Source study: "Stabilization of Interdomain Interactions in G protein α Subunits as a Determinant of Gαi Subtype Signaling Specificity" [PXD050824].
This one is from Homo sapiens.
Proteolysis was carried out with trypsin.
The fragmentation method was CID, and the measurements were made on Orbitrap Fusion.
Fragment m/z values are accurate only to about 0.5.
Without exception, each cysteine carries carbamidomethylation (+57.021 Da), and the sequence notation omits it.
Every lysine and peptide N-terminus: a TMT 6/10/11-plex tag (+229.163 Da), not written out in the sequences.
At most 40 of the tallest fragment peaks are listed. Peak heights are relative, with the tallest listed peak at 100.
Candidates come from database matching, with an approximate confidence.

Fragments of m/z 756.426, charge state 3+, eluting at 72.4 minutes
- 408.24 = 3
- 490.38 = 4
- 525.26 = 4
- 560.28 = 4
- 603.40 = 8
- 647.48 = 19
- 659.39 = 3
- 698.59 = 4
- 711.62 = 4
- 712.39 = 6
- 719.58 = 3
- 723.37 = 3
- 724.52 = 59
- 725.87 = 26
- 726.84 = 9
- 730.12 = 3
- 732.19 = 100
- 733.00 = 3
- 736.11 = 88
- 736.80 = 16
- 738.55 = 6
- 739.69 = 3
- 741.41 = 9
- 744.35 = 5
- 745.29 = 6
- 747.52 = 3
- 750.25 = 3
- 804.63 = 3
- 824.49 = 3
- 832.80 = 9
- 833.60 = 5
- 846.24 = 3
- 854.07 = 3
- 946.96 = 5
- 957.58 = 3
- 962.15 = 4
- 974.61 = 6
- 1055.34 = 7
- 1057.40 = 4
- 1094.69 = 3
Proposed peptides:
#1 DLKPHEDQQDINK [90%]
PTMs: only the fixed ones
Molecular formula: C90[13C]12H166N23[15N]3O31
Share of listed intensity explained: 11%
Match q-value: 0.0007
Protein: Erbin (ERBIN, Q96RT1)
Location: 517-529
Species: Homo sapiens
Neutral mass: 2266.256 Da
Residues whose order the peaks leave open: L2-D7, Q9-D10, N12-K13
Marked peaks:
- 408.24 = 3 = ?
- 490.38 = 4 = y2+
- 525.26 = 4 = ?
- 560.28 = 4 = ?
- 603.40 = 8 = y3+
- 647.48 = 19 = b7++
- 659.39 = 3 = ?
- 698.59 = 4 = ?
- 711.62 = 4 = b8++
- 712.39 = 6 = ?
- 719.58 = 3 = ?
- 723.37 = 3 = ?
- 724.52 = 59 = ?
- 725.87 = 26 = ?
- 726.84 = 9 = ?
- 730.12 = 3 = ?
- 732.19 = 100 = ?
- 733.00 = 3 = ?
- 736.11 = 88 = ?
- 736.80 = 16 = ?
- 738.55 = 6 = ?
- 739.69 = 3 = ?
- 741.41 = 9 = ?
- 744.35 = 5 = ?
- 745.29 = 6 = ?
- 747.52 = 3 = ?
- 750.25 = 3 = ?
- 804.63 = 3 = ?
- 824.49 = 3 = ?
- 832.80 = 9 = b10++
- 833.60 = 5 = ?
- 846.24 = 3 = ?
- 854.07 = 3 = ?
- 946.96 = 5 = ?
- 957.58 = 3 = ?
- 962.15 = 4 = y12++
- 974.61 = 6 = y6+
- 1055.34 = 7 = ?
- 1057.40 = 4 = ?
- 1094.69 = 3 = ?